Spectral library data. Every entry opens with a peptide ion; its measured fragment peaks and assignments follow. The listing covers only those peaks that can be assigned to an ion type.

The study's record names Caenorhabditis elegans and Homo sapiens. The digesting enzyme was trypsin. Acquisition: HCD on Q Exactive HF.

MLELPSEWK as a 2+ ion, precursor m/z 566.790
888.447(12) "y7"
759.404(10) "y6"
646.320(34) "y5"
500.215(7) "internal PSEW"
374.174(12) "b3"
333.193(22) "y2"
314.135(15) "internal PSE"
296.124(8) "internal PSE-H2O"
245.132(25) "b2"
243.134(12) "internal LE"
217.137(82) "a2"
215.139(12) "internal LE-CO"
211.145(10) "internal LP"
185.092(8) "internal PS"
183.149(13) "internal LP-CO"
147.113(24) "y1"
130.087(16) "y1-NH3"
129.103(22) "y1-H2O"
104.053(29) "M immonium"
102.055(10) "E immonium"
86.097(100) "L/I immonium"
84.081(15) "K-NH3 immonium"
84.045(9) "E-H2O immonium"
Estimated confidence: 0.99

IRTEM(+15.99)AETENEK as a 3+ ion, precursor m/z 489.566
749.339(21) "y6"
731.327(20) "y6-H2O"
718.356(22) "b6"
690.361(18) "a6"
647.319(29) "b5"
620.288(58) "y5"
519.246(19) "y4"
500.283(75) "b4"
390.199(41) "y3"
373.174(18) "y3-NH3"
324.163(28) "b5²⁺"
276.157(20) "y2"
258.145(28) "y2-H2O"
253.165(27) "b2-NH3"
147.113(100) "y1"
130.087(45) "y1-NH3"
129.103(98) "y1-H2O"
102.056(57) "E immonium"
Estimated confidence: 0.99

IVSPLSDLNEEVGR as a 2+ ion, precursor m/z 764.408
1315.653(47) "y12"
1228.617(39) "y11"
1131.571(33) "y10"
1018.484(100) "y9"
931.450(33) "y8"
816.425(38) "y7"
703.340(28) "y6"
614.814(33) "y11²⁺"
413.203(15) "internal PLSD"
331.209(21) "y3"
298.176(29) "internal SPL"
280.166(16) "internal SPL-H2O"
232.141(19) "y2"
213.160(62) "b2"
211.144(32) "internal PL"
201.124(21) "internal LS"
187.108(14) "internal VS"
185.165(92) "a2"
185.092(41) "internal SP"
183.150(63) "internal PL-CO"
175.119(32) "y1"
169.097(14) "internal VS-H2O"
157.097(30) "internal VG"
129.102(28) "internal VG-CO"
Estimated confidence: 0.99

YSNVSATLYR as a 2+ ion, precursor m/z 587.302
1010.531(14) "y9"
923.494(16) "y8"
809.453(14) "y7"
710.385(63) "y6"
623.353(15) "y5"
365.146(11) "b3"
347.136(8) "b3-H2O"
321.157(9) "y2-NH3"
258.145(7) "internal VSA"
251.102(11) "b2"
223.108(23) "a2"
215.139(11) "internal TL"
202.082(10) "internal SN"
175.119(29) "y1"
136.076(100) "Y immonium"
87.056(28) "N immonium"
86.097(61) "L/I immonium"
Estimated confidence: 0.99

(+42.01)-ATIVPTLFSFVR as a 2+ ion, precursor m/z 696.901
1065.612(16) "y9"
966.542(100) "y8"
949.523(5) "y8-NH3"
948.532(5) "y8-H2O"
869.491(7) "y7"
768.442(6) "y6"
655.357(7) "y5"
508.288(4) "y4"
483.774(5) "y8²⁺"
427.255(4) "b4"
328.187(56) "b3"
312.192(4) "internal PTL"
310.176(58) "b3-H2O"
300.192(26) "a3"
294.181(5) "internal PTL-H2O"
215.138(6) "internal TI"
215.103(40) "b2"
199.108(5) "internal PT"
197.092(16) "b2-H2O"
187.144(7) "internal TI-CO"
181.098(4) "internal PT-H2O"
175.119(14) "y1"
171.113(4) "internal PT-CO"
120.081(4) "F immonium"
Estimated confidence: 0.99

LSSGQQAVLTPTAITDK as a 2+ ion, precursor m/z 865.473
1257.701(24) "y12"
1240.676(20) "y12-NH3"
1129.647(48) "y11"
1058.612(57) "y10"
959.540(80) "y9"
941.519(16) "y9-H2O"
846.455(70) "y8"
745.412(100) "y7"
547.313(18) "y5"
476.269(23) "y4"
383.230(17) "internal PTAI"
363.188(58) "y3"
273.120(19) "internal SGQ"
270.146(27) "b3-H2O"
262.139(16) "y2"
257.124(17) "internal QQ"
201.124(37) "b2"
186.087(22) "internal GQ"
173.129(28) "a2"
147.113(60) "y1"
130.086(38) "y1-NH3"
129.102(54) "y1-H2O"
Estimated confidence: 0.99